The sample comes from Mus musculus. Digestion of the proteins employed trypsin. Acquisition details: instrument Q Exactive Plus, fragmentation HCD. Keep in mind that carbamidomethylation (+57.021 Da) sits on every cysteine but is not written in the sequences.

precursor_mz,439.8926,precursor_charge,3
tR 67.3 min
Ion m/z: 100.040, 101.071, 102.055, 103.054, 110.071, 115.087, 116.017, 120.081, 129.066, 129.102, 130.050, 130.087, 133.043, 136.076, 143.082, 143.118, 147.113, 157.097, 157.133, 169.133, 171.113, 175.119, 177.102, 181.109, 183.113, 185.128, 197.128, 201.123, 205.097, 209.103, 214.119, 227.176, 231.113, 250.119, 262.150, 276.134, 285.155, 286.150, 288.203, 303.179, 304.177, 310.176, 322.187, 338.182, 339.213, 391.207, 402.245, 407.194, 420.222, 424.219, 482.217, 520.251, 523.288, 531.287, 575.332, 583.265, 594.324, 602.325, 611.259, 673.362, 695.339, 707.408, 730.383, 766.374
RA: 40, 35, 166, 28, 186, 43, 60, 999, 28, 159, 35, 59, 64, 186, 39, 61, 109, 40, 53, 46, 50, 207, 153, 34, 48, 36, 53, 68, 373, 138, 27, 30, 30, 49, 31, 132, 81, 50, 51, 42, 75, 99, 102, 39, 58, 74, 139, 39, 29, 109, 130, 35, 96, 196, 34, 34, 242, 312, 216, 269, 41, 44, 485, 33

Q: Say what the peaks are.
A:
imm(E) 102.055
imm(H) 110.071
y1-18 129.102
y1-17 130.087
imm(C(cam)) 133.043
imm(Y) 136.076
y1 147.113
a2 181.109
b2 209.103
y4^2 262.150
int(AVN) 285.155
b3-18 304.177
y2 310.176
b3 322.187
y3-17 407.194
y3 424.219
b4 482.217
y4 523.288
a5 583.265
y5 594.324
b5 611.259
y6 707.408

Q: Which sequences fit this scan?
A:
1) HAICEIAVNYK (confidence 99%)

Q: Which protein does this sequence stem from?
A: Spectrin beta chain (Sptb, Q3UGX2), residues 2241 to 2251.

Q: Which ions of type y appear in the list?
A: y1, y2, y3, y4, y5 and y6.